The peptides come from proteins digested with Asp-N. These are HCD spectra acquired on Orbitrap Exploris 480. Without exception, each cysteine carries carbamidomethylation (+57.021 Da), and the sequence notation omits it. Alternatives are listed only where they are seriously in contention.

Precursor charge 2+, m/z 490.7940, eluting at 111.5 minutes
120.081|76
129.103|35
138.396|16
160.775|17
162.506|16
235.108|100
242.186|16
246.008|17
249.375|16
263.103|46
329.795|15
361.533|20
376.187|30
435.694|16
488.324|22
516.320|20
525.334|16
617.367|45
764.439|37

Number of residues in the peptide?
Length: 8 residues.

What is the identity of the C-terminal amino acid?
V (valine).

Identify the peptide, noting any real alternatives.
DFIKIFVV
P(correct): 95%

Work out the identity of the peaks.
imm(F): 120.08
a2: 235.11
internal-IK: 242.19
b2: 263.10
b3: 376.19
internal-KIFV: 488.32
b5: 617.37
b6: 764.44

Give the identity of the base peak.
At m/z 235.108 the ion is a2, which denotes the first 2 residues (DF), charge 1+, minus CO.